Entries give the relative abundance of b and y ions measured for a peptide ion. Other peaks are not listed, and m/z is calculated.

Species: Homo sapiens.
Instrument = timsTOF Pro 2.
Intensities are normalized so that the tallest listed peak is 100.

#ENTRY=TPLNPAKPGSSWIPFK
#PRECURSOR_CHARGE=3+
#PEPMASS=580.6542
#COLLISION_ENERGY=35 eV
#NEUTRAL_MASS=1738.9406
199.1077[10.6] "b2"
294.1812[30.6] "y2"
312.1918[31.8] "b3"
389.2183[29.4] "y6^2"
391.2340[77.5] "y3"
426.2347[30.2] "b4"
504.3181[23.3] "y4"
509.7715[100.0] "y9^2"
523.2875[24.1] "b5"
525.7825[34.7] "b11^2"
573.8190[45.3] "y10^2"
594.3246[33.1] "b6"
618.8222[42.8] "b12^2"
657.8639[40.8] "y12^2"
690.3973[40.0] "y5"
714.8853[80.8] "y13^2"
722.4196[45.7] "b7"
771.4274[38.0] "y14^2"
777.4294[29.8] "y6"
819.4723[12.7] "b8"
864.4614[15.5] "y7"
921.4828[59.2] "y8"
1018.5356[32.6] "y9"
1050.5579[20.4] "b11"
1146.6306[22.4] "y10"
1217.6677[26.1] "y11"
1236.6372[25.3] "b12"

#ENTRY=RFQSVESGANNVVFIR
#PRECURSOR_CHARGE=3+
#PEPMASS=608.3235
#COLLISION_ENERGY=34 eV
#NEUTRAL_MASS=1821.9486
432.2354[59.3] "b3"
435.2714[61.5] "y3"
466.7693[73.3] "y8^2"
534.3398[66.7] "y4"
603.3173[100.0] "y11^2"
618.3358[20.0] "b5"
633.4083[43.0] "y5"
747.3784[54.1] "b6"
747.4512[69.6] "y6"
760.3968[50.4] "y14^2"
834.4105[44.4] "b7"
861.4941[57.8] "y7"
932.5312[74.8] "y8"
962.4690[6.7] "b9"
1076.5847[43.0] "y10"

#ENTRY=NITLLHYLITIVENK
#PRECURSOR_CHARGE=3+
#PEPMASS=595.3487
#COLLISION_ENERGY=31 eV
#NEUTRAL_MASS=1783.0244
261.1557[54.6] "y2"
329.1819[31.3] "b3"
352.2029[43.6] "y6^2"
390.1983[32.2] "y3"
489.2667[32.6] "y4"
602.3508[15.4] "y5"
615.3481[25.1] "y10^2"
671.8901[24.7] "y11^2"
692.4090[41.4] "b6"
703.3985[42.3] "y6"
728.4321[34.8] "y12^2"
778.9560[100.0] "y13^2"
816.4825[36.1] "y7"
835.4980[48.5] "y14^2"
929.5666[58.6] "y8"
968.5564[44.0] "b8"
1081.6405[35.3] "b9"
1092.6299[28.6] "y9"
1182.6881[8.8] "b10"
1229.6888[22.5] "y10"

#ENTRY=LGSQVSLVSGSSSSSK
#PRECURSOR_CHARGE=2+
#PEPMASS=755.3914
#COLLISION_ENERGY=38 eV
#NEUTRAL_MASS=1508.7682
386.2034[70.8] "b4"
408.2089[26.5] "y4"
485.2718[53.8] "b5"
495.2409[76.9] "y5"
572.3038[49.7] "b6"
639.2944[43.5] "y7"
685.3879[21.8] "b7"
726.3264[100.0] "y8"
784.4564[53.1] "b8"
825.3948[50.3] "y9"
871.4883[33.3] "b9"
928.5098[35.4] "b10"
938.4789[49.7] "y10"
1025.5110[88.4] "y11"
1124.5793[56.4] "y12"
1252.6379[21.1] "y13"

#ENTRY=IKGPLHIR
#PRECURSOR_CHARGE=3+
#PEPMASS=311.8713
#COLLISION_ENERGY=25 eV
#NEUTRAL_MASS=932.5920
288.2030[86.7] "y2"
425.2619[57.1] "y3"
538.3460[89.8] "y4"
635.3987[100.0] "y5"
692.4202[76.5] "y6"